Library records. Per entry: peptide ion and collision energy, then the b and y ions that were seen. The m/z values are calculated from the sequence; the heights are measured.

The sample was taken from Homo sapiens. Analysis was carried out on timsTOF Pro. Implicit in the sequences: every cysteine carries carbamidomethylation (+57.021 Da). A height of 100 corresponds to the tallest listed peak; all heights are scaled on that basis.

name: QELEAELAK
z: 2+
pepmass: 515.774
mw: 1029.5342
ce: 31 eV
mz: [218.150, 331.234, 371.193, 460.277, 531.314, 660.356, 773.440, 884.436, 902.483]
rel: [45, 31, 51, 43, 100, 74, 40, 50, 40]
annotation: ["y2", "y3", "b3", "y4", "y5", "y6", "y7", "b8", "y8"]

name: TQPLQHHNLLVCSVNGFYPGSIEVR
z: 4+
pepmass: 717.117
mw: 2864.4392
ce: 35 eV
mz: [274.187, 327.166, 379.214, 460.745, 516.314, 535.281, 591.823, 603.346, 641.357, 660.367, 705.368, 721.372, 757.420, 764.888, 842.427, 871.444, 920.484, 955.496, 956.470, 1067.552, 1124.573, 1182.638, 1213.605, 1281.706]
rel: [30, 39, 35, 29, 12, 50, 29, 34, 40, 36, 19, 29, 100, 21, 41, 21, 17, 23, 14, 24, 41, 19, 13, 23]
annotation: ["y2", "b3", "y7^2+", "y8^2+", "y4", "b9^2+", "b10^2+", "y5", "b11^2+", "y6", "b6", "b12^2+", "y7", "b13^2+", "b7", "b15^2+", "y8", "y17^2+", "b8", "y9", "y10", "b10", "y21^2+", "b11"]

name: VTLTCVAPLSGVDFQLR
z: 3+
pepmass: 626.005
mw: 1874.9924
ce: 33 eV
mz: [201.123, 389.216, 415.255, 416.262, 563.330, 566.311, 575.286, 651.364, 674.354, 678.357, 731.380, 745.391, 777.425, 834.447, 842.444, 921.479, 955.528, 1034.563, 1099.582, 1131.616, 1301.721]
rel: [69, 51, 22, 42, 53, 40, 34, 37, 10, 100, 38, 38, 47, 52, 37, 75, 13, 29, 41, 31, 29]
annotation: ["b2", "y6^2+", "b4", "y3", "y4", "y10^2+", "b5", "y12^2+", "b6", "y5", "y13^2+", "b7", "y6", "y7", "b8", "y8", "b9", "y9", "b11", "y10", "y12"]

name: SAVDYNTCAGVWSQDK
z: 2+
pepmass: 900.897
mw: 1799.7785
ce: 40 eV
mz: [373.172, 390.198, 477.230, 650.278, 663.310, 819.400, 890.437, 1050.467, 1138.483, 1151.515, 1265.558, 1428.621]
rel: [100, 93, 88, 39, 74, 22, 47, 56, 92, 64, 52, 27]
annotation: ["b4", "y3", "y4", "b6", "y5", "y7", "y8", "y9", "b11", "y10", "y11", "y12"]

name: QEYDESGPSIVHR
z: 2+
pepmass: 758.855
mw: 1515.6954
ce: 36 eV
mz: [536.199, 708.415, 765.437, 852.469, 981.511, 1096.538]
rel: [48, 33, 78, 100, 31, 17]
annotation: ["b4", "y6", "y7", "y8", "y9", "y10"]

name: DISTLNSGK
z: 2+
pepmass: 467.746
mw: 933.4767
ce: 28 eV
mz: [291.166, 405.209, 518.293, 619.341, 706.373]
rel: [42, 20, 24, 18, 100]
annotation: ["y3", "y4", "y5", "y6", "y7"]

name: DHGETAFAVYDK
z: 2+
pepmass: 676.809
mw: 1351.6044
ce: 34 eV
mz: [253.093, 262.140, 310.115, 425.203, 439.157, 524.271, 540.205, 595.309, 611.242, 742.377, 758.310, 813.414, 829.348, 914.462, 928.416, 1043.504, 1091.479, 1100.526, 1206.506]
rel: [4, 27, 35, 44, 100, 8, 37, 87, 53, 24, 51, 40, 66, 32, 21, 32, 39, 21, 25]
annotation: ["b2", "y2", "b3", "y3", "b4", "y4", "b5", "y5", "b6", "y6", "b7", "y7", "b8", "y8", "b9", "y9", "b10", "y10", "b11"]

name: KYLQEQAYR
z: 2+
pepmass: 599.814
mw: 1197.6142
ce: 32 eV
mz: [338.182, 537.278, 662.351, 666.321, 794.379, 907.463, 1024.510, 1070.526]
rel: [35, 63, 37, 58, 100, 38, 45, 39]
annotation: ["y2", "y4", "b5", "y5", "y6", "y7", "b8", "y8"]

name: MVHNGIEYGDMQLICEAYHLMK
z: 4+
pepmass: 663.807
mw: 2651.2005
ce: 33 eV
mz: [278.153, 391.187, 482.218, 526.239, 528.296, 539.240, 582.781, 652.324, 691.360, 781.366, 826.386, 854.896, 891.439, 936.428, 944.429, 1001.451, 1051.470, 1057.491, 1116.478, 1164.554, 1247.518, 1277.638]
rel: [56, 62, 51, 98, 45, 60, 63, 42, 70, 100, 81, 60, 84, 37, 25, 32, 47, 63, 14, 15, 12, 5]
annotation: ["y2", "b7^2+", "b4", "y8^2+", "y4", "b5", "y9^2+", "b6", "y5", "b7", "y13^2+", "y14^2+", "y7", "y15^2+", "b8", "b9", "y8", "y17^2+", "b10", "y9", "b11", "y10"]

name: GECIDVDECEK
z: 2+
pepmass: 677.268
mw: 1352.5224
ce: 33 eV
mz: [347.102, 436.186, 674.281, 680.256, 779.324, 789.308, 894.351, 1007.435, 1167.466]
rel: [41, 93, 34, 49, 37, 46, 100, 46, 12]
annotation: ["b3", "y3", "b6", "y5", "y6", "b7", "y7", "y8", "y9"]

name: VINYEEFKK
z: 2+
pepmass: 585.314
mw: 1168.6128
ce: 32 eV
mz: [275.208, 327.203, 422.276, 551.319, 680.361, 843.425, 957.468, 1070.552]
rel: [53, 63, 100, 52, 68, 47, 58, 44]
annotation: ["y2", "b3", "y3", "y4", "y5", "y6", "y7", "y8"]

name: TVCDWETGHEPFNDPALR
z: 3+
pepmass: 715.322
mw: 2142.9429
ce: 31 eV
mz: [359.240, 456.293, 465.246, 598.296, 608.240, 677.331, 685.363, 741.852, 832.431, 834.892, 892.405, 929.484, 972.421, 1058.526, 1353.655]
rel: [46, 13, 50, 47, 40, 22, 35, 21, 23, 100, 26, 35, 54, 43, 23]
annotation: ["y3", "y4", "y8^2+", "y10^2+", "b10^2+", "y12^2+", "y6", "y13^2+", "y7", "y14^2+", "y15^2+", "y8", "y16^2+", "y9", "y12"]

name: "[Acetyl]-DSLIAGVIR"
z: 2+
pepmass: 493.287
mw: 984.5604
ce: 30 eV
mz: [245.077, 288.203, 358.161, 387.271, 471.245, 515.330, 628.414, 698.372, 741.498]
rel: [44, 5, 16, 15, 15, 41, 100, 9, 25]
annotation: ["b2", "y2", "b3", "y3", "b4", "y5", "y6", "b7", "y7"]

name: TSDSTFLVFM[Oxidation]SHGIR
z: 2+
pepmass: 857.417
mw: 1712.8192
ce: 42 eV
mz: [391.146, 482.283, 569.315, 639.262, 863.419, 962.488, 1075.572, 1222.640]
rel: [100, 91, 58, 50, 77, 97, 97, 53]
annotation: ["b4", "y4", "y5", "b6", "y7", "y8", "y9", "y10"]